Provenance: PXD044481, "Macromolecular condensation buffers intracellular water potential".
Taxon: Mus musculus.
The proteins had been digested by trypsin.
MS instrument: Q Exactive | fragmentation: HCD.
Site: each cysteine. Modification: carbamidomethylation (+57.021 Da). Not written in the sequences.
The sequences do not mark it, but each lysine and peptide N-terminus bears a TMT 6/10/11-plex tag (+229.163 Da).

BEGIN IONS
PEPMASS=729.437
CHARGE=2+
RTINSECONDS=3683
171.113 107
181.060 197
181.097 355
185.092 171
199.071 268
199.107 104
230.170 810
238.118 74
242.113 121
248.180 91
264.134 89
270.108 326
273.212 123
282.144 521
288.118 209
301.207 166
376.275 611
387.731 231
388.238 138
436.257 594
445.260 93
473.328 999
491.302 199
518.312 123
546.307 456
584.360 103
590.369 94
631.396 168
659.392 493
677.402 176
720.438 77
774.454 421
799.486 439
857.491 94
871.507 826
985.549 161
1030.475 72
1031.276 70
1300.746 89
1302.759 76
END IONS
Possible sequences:
* ASGTLPTQPK - 99%
Mods: only the fixed ones | Formula: C59[13C]8H114N14[15N]2O19 | Share of listed intensity explained: 48% | Bond coverage: 8 of 9 | From protein: Eukaryotic translation initiation factor 4E transporter (Eif4enif1, Q9EST3) | Protein's organism: Mus musculus
Peak labels:
473.328,y2
230.170,intact tag
376.275,y1
659.392,b5
546.307,b4
799.486,y5
631.396,a5
301.207,b1
985.549,b8
388.238,b2
273.212,a1
518.312,a4
584.360,y3-17
857.491,b7
445.260,b3
720.438,precursor-18^2